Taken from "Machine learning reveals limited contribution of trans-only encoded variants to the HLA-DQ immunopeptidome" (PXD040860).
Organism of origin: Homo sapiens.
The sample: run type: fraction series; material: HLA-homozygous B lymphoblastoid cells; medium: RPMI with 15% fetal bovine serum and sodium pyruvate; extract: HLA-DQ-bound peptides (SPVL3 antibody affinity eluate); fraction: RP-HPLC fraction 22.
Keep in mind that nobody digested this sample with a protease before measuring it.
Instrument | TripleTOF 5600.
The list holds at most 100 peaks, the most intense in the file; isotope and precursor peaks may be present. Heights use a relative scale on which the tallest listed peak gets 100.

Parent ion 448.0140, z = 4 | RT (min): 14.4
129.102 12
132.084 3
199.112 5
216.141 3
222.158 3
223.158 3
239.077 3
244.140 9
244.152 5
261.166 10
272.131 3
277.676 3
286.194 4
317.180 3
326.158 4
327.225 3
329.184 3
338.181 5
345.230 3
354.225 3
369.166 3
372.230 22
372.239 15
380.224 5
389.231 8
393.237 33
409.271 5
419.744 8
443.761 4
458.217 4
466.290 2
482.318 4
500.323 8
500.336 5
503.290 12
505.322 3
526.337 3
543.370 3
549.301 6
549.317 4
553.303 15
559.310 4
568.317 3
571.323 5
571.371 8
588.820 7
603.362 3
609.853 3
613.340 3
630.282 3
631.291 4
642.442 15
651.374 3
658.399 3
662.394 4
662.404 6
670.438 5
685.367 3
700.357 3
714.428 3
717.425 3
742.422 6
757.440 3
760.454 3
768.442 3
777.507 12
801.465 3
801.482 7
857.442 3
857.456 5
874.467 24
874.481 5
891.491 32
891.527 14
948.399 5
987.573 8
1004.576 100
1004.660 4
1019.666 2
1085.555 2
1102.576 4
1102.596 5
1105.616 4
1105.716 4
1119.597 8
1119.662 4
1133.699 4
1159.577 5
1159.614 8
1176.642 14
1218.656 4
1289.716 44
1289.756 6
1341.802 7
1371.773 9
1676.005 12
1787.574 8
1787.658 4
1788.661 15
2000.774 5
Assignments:
| m/z | ion |
|---|---|
| 244.140 | b2 |
| 277.676 | b5-NH3 2+ |
| 286.194 | b5 2+ |
| 354.225 | b3-H2O |
| 372.239 | b3 |
| 393.237 | b7 2+ |
| 443.761 | prec-NH3 4+ |
| 458.217 | internal DWR |
| 482.318 | b4-H2O |
| 500.336 | b4 |
| 549.317 | y4 |
| 571.371 | b5 |
| 609.853 | y9 2+ |
| 642.442 | a6 |
| 662.394 | y5 |
| 670.438 | b6 |
| 768.442 | b7-NH3 |
| 801.465 | y6-NH3 |
| 987.573 | y7-NH3 |
| 1004.576 | y7 |
| 1102.576 | y8-NH3 |
| 1119.597 | y8 |
| 1218.656 | y9 |
| 1289.716 | y10 |
Ranking:
1. RSKKAVDWRLFRNI 99%
Molecular formula: C81H133N27O19
Calculated monoisotopic mass: 1788.0271 Da
Bonds covered: 8 of 13
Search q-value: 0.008
Precursor neutral mass: 1788.027 Da
Order not fixed by the main ion series: R1-S2, W8-R9, F11-I14